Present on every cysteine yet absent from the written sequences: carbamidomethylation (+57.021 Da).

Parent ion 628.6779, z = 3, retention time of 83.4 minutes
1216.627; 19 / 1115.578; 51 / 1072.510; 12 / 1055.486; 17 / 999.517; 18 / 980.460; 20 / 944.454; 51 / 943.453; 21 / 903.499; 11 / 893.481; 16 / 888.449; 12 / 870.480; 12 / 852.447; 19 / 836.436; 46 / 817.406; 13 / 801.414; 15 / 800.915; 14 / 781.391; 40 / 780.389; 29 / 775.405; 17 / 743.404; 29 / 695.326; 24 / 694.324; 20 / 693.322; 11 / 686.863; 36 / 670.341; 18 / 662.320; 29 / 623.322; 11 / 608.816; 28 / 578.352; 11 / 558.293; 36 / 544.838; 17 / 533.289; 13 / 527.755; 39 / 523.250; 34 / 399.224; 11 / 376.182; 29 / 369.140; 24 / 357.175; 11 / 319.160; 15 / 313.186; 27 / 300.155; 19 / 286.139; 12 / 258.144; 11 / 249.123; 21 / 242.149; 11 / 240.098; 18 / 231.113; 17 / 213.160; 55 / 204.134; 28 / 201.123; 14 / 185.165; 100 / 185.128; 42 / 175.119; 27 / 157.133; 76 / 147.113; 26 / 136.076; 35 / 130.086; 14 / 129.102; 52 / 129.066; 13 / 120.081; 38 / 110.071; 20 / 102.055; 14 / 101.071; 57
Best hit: VLADLGVTPDKITNSGQR
Confidence: 99%
Not ruled out: none
Modified residues: none
Chemical formula: C80H138N24O28
Explained intensity: 39%
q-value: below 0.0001
Species: Mus musculus
Stretches of unproven order: V1-L2, G6-V7, P9-D10, T13-Q17
Annotation: y1 (175.119), y6 (662.320), y7 (775.405), y8 (903.499), y10 (1115.578), y10^2+ (558.293), y11 (1216.627), y11^2+ (608.816), y13^2+ (686.863), y14^2+ (743.404), y15^2+ (800.915), y16^2+ (836.436), b2 (213.160), b4 (399.224), a2 (185.165), int(GVT) (258.144), int(DLG) (286.139), int(LAD) (300.155), int(ADLG) (357.175), Imm-Q (101.071), y15^2+ M+1 (801.414)

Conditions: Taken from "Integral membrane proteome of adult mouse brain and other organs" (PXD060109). Derived from Mus musculus. Sample conditions: genotype: wild type; material: lung; extract: integral membrane fraction (carbonate-extracted); time: adult. Enzyme: trypsin.